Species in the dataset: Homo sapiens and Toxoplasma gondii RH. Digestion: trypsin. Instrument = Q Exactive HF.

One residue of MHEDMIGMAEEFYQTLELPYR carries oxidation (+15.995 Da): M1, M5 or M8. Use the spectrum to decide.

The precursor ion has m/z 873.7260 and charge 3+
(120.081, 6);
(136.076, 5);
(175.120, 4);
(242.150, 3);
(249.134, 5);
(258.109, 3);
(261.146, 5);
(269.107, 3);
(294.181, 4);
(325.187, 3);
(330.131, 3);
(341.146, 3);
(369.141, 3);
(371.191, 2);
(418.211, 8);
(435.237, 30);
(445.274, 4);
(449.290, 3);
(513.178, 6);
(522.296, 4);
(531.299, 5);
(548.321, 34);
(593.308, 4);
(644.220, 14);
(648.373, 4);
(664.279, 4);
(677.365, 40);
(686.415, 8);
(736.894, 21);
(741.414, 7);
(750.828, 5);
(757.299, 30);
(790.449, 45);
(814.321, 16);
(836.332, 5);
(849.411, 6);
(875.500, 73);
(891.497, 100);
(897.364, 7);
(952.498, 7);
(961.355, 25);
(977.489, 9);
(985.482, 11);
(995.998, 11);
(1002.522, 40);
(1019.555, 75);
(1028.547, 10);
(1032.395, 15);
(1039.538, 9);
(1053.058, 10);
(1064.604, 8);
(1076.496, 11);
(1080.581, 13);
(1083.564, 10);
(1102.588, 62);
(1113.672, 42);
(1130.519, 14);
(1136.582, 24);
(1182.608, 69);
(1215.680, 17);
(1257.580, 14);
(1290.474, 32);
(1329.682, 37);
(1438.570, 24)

Modification at M8 explains b5 at 644.220, b6 at 757.299 and b7 at 814.321; modification at M5 does not. Checked against b5 at 644.220, b6 at 757.299 and b7 at 814.321: M8 fits, no fit for M1. The modification is placed on M8, which gives MHEDMIGM[+15.9949]AEEFYQTLELPYR.

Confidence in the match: very strong
Assigned peaks:
120.081 imm F
136.076 imm Y
175.120 y1
269.107 b2
330.131 internal AEE
418.211 y3-17
435.237 y3
513.178 b4
531.299 y4-17
548.321 y4
644.220 b5
677.365 y5
757.299 b6
790.449 y6
814.321 b7
891.497 y7
897.364 b8-64
961.355 b8
1002.522 y8-17
1019.555 y8
1032.395 b9
1182.608 y9
1290.474 b11
1329.682 y10